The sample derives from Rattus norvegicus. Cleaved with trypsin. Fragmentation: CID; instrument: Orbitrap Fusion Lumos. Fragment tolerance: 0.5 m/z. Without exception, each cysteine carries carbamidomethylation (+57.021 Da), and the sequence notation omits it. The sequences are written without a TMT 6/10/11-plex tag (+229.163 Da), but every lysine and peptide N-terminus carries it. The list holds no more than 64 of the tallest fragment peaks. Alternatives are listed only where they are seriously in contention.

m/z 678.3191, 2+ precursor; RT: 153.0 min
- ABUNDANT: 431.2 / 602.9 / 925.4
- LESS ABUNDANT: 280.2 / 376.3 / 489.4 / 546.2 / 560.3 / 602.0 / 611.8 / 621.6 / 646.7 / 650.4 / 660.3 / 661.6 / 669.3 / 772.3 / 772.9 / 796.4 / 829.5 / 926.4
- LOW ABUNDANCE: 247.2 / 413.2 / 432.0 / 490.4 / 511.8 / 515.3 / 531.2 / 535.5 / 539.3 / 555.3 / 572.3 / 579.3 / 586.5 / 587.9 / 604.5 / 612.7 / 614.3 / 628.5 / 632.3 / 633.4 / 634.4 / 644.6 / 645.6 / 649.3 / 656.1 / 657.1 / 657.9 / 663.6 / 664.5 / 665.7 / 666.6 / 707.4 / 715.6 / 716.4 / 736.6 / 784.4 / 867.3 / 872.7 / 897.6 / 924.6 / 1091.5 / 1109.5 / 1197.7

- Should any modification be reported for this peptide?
  Modifications to report: none.

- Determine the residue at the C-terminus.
  It is aspartate (D).

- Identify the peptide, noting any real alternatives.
  TSACFEPSLD
Match probability: 99%

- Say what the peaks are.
  247.2 y2+ | 431.2 y4+ | 560.3 y5+ | 707.4 y6+ | 867.3 y7+ | 489.4 b3+ | 649.3 b4+ | 796.4 b5+ | 925.4 b6+ | 1109.5 b8+ | 413.2 y4-H2O+ | 1091.5 b8-H2O+ | 669.3 precursor-H2O++ | 432.0 y4+ M+1 | 490.4 b3+ M+1 | 926.4 b6+ M+1

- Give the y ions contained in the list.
  y2, y4, y5, y6 and y7.

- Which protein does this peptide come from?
  Carbamoyl-phosphate synthase [ammonia], mitochondrial (Cps1, P07756), residues 758 to 767.

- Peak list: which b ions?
  b3, b4, b5, b6 and b8.

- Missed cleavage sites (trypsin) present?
  Count: 0.